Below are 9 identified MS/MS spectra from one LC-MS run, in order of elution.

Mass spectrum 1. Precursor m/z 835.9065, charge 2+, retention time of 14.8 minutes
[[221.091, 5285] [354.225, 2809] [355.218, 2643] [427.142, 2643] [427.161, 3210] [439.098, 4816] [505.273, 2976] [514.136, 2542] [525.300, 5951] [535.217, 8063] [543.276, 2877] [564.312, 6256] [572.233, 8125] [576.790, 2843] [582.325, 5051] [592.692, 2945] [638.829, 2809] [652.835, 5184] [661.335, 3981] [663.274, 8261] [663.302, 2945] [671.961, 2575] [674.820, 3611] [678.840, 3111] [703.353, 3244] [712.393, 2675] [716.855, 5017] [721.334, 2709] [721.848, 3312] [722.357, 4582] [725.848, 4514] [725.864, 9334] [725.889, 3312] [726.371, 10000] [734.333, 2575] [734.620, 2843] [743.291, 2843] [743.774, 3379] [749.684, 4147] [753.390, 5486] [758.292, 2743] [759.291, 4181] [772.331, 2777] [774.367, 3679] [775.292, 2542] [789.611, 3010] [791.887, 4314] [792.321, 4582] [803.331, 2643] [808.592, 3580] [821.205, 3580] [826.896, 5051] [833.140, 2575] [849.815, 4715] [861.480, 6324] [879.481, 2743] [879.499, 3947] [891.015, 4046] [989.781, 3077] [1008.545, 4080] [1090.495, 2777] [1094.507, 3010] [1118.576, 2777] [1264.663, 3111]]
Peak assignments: 726.371 b14++ M+1, 725.864 b14++, 663.274 y6+, 535.217 y5+, 861.480 b9-H2O+, 564.312 b6-H2O+, 525.300 b5+, 652.835 b13-NH3++, 582.325 b6+, 826.896 precursor-H2O++, 716.855 b14-H2O++, 722.357 y14++ M+1, 792.321 y7+, 1008.545 b10+, 661.335 b13++, 879.499 b9+, 721.848 y14++, 1264.663 b12+, 1118.576 b11-H2O+, 775.292 y7-NH3+
Sequence: EVKPAGPTVEQQGEMA
Posterior probability: 99%
Lower-ranked matches: none

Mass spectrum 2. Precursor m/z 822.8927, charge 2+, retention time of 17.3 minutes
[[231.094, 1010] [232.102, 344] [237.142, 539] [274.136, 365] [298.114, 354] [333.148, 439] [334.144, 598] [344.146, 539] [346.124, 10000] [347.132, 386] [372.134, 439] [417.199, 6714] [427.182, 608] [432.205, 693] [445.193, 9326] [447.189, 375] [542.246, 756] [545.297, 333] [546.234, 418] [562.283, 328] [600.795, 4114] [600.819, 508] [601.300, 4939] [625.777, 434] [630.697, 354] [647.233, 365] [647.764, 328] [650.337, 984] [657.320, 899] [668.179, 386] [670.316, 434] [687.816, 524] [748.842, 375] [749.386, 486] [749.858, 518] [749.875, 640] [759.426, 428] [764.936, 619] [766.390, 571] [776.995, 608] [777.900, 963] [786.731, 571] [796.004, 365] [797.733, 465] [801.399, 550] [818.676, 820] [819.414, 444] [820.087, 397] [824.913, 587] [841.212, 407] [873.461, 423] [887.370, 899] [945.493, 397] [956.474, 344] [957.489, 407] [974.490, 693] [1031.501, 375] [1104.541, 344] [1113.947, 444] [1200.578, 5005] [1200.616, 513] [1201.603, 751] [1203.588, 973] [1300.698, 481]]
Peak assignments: 346.124 b3+, 445.193 b4+, 417.199 a4+, 1200.578 y12+, 601.300 y12++ M+1, 600.795 y12++, 231.094 b2+, 650.337 y13++, 887.370 b8+, 542.246 b5+, 432.205 y5+, 974.490 y10+, 427.182 b4-H2O+, 344.146 internal EDV, 670.316 internal PETDAR, 956.474 y10-H2O+
Sequence: TEDVPETDARVVGGAE
Posterior probability: 90%
Lower-ranked matches: none

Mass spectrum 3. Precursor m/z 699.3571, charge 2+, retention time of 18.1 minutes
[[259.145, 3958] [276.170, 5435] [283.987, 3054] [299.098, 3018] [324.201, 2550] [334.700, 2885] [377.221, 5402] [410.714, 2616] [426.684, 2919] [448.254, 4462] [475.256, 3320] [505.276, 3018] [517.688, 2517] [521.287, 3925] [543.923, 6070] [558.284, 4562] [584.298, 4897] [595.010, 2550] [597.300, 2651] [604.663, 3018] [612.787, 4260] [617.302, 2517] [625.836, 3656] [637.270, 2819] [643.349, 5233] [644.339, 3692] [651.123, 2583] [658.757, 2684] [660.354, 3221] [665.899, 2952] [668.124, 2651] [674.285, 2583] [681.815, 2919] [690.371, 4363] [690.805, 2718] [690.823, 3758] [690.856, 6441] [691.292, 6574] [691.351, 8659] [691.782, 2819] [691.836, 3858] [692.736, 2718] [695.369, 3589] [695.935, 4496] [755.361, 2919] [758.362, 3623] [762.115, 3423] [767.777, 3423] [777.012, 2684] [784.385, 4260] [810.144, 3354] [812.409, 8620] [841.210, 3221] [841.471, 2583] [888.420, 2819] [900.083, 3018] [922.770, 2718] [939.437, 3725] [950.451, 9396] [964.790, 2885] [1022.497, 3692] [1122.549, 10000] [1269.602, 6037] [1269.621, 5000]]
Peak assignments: 1122.549 y10+, 950.451 y8+, 691.351 precursor-NH3++ M+1, 690.856 precursor-NH3++, 1269.602 y11+, 276.170 b2+, 377.221 b3+, 643.349 y5+, 448.254 b4+, 259.145 b2-NH3+, 625.836 b11++, 505.276 b5+, 755.361 b7+
Sequence: KFTAGSYPRLEE
Posterior probability: 99%
Lower-ranked matches: none

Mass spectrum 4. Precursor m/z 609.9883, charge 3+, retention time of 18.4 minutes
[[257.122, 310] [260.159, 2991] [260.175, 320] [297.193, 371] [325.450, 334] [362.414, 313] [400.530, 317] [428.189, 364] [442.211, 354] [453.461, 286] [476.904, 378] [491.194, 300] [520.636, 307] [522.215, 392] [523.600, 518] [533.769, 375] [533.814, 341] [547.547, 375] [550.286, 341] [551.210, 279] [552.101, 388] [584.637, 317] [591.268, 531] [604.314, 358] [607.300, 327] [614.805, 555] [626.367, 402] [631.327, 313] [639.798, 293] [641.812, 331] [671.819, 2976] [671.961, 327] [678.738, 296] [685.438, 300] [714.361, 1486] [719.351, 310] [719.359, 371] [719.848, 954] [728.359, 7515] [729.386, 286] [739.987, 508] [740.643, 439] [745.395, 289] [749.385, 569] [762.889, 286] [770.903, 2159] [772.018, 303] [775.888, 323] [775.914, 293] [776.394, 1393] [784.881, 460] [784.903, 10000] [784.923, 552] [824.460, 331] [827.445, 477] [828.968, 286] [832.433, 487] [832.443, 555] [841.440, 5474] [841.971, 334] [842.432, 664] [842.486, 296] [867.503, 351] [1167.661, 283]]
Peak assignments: 784.903 b15++, 728.359 b14++, 841.440 b16++, 260.159 y2+, 671.819 b13++, 776.394 b15-NH3++, 719.848 b14-NH3++, 832.433 b16-H2O++, 626.367 b7+, 297.193 b3+, 604.314 precursor-NH3+++, 775.888 b15-H2O++, 719.351 b14-H2O++
Sequence: APKGGSKQQSEEDLLLQ
Posterior probability: 90%
Lower-ranked matches: none

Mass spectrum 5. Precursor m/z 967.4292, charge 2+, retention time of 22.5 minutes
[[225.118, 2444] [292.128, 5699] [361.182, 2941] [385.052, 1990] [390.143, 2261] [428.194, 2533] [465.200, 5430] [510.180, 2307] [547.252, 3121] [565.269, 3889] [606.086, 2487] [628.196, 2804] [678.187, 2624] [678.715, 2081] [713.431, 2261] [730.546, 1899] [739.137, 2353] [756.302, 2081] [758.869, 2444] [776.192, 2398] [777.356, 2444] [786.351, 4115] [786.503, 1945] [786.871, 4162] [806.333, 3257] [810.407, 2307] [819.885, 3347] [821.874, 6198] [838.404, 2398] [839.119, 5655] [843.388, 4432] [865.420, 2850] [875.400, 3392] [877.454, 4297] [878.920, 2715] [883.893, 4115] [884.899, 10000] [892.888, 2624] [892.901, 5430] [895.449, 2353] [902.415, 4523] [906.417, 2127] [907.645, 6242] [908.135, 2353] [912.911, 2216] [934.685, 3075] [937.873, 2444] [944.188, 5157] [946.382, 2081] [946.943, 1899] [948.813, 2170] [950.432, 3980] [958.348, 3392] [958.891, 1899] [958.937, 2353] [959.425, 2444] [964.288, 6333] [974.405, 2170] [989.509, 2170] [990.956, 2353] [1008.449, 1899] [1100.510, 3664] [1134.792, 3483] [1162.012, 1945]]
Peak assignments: 821.874 y16++, 292.128 b2+, 465.200 y4+, 892.901 b17++, 883.893 b17-H2O++, 806.333 b8+, 547.252 b5+, 428.194 b4-H2O+, 946.382 b10-H2O+
Sequence: YQGPTGDSSATFEKESVM
Posterior probability: 90%
Lower-ranked matches: none

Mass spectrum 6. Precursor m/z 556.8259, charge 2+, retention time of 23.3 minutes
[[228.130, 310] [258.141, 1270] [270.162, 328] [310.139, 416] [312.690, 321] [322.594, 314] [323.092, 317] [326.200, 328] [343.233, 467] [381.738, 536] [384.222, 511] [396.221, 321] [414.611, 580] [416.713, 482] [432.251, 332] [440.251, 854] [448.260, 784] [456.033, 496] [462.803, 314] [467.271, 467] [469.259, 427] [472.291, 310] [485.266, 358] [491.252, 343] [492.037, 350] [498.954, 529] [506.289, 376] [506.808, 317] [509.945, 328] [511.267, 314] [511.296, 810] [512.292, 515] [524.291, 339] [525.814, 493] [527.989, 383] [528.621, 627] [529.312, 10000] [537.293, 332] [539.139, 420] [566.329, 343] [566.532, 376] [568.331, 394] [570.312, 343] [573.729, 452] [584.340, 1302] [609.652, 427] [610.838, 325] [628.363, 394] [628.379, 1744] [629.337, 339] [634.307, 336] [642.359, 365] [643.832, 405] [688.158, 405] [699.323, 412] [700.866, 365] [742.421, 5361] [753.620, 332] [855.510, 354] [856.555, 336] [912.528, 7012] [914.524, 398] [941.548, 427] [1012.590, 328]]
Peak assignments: 529.312 y5+, 912.528 y9+, 742.421 y7+, 628.379 y6+, 584.340 b6+, 258.141 b3+, 511.296 y5-H2O+, 448.260 y9-NH3++, 512.292 y5-NH3+, 384.222 internal VGLN, 485.266 b5+, 855.510 y8+, 566.329 b6-H2O+, 432.251 y4+
Sequence: TVGLNVPASVR
Posterior probability: 99%
Lower-ranked matches: none

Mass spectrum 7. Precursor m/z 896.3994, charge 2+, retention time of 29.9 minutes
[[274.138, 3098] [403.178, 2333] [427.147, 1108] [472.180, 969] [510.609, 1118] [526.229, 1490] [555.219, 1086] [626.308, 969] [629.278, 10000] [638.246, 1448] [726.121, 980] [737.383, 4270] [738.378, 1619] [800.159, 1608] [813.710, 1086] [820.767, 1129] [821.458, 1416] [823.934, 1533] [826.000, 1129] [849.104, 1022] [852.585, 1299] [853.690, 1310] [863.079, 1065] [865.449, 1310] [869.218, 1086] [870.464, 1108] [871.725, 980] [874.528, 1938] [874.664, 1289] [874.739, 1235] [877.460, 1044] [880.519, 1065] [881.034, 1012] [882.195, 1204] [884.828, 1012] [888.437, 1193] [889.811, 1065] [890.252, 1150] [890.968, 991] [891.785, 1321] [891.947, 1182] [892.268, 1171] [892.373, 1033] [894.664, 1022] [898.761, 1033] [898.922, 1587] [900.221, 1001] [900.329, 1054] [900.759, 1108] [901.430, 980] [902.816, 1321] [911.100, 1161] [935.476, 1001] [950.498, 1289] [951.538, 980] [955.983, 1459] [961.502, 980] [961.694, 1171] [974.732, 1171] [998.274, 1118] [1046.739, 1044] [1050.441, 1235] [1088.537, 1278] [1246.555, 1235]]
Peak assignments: 629.278 y6+, 274.138 y3+, 403.178 y4+, 638.246 b7+, 1050.441 b11+, 427.147 b4+
Sequence: [Gln->pyro-Glu]-QGEEPGGPSEVLPEEPTG
Posterior probability: 90%
Lower-ranked matches: none

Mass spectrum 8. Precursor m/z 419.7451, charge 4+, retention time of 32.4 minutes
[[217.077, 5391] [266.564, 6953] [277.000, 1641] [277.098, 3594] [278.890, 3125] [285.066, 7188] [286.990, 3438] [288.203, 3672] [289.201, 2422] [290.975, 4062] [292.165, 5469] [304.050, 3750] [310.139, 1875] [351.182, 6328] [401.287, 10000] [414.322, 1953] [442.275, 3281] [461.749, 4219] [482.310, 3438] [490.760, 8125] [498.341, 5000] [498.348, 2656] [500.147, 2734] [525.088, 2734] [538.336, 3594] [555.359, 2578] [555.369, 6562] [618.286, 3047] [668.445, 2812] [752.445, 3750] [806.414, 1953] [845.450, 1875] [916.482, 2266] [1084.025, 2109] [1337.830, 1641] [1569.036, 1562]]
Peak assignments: 401.287 y3+, 292.165 b2+, 498.341 y4+, 288.203 y2+, 538.336 y5-NH3+, 668.445 y6+, 555.359 y5+
Sequence: YKWKTDSVIGPIRL
Posterior probability: 90%
Lower-ranked matches: none

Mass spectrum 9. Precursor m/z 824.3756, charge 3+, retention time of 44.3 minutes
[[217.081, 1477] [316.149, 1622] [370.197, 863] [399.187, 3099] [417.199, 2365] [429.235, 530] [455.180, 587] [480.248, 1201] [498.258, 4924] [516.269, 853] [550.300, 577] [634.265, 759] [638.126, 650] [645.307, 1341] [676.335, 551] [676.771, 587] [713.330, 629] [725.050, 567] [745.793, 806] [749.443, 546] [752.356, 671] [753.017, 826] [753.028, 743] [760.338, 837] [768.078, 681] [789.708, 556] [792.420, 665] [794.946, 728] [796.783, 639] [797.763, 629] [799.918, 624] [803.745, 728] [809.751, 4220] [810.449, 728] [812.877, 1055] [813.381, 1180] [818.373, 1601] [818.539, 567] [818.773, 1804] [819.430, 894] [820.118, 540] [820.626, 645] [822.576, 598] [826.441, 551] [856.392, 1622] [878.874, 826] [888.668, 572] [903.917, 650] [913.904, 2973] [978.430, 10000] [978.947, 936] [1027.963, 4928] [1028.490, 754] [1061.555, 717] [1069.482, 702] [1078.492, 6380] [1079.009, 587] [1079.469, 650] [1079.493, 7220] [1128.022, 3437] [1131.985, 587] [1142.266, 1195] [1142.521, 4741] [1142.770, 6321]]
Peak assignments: 978.430 y17++, 1078.492 y19++, 1027.963 y18++, 498.258 b5-H2O+, 1128.022 y20++, 399.187 b4-H2O+, 913.904 y16++, 417.199 b4+, 316.149 b3+, 856.392 y15++, 818.373 precursor-H2O+++, 217.081 b2+, 645.307 b6+, 813.381 y14++ M+1, 812.877 y14++, 516.269 b5+, 760.338 b7+, 1069.482 y19-H2O++, 676.335 y11++, 429.235 internal EVTV
Sequence: SEVTVEDSGESLEDLMARMKNM
Posterior probability: 90%
Lower-ranked matches: none

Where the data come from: The sample originates from Mus musculus. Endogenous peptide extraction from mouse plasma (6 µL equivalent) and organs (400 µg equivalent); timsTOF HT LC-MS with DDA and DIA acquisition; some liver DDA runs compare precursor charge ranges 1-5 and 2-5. Sample conditions: material: pancreas; extract: endogenous peptide extract. The peptides were not produced by a protease digestion step. The spectra were recorded on timsTOF HT.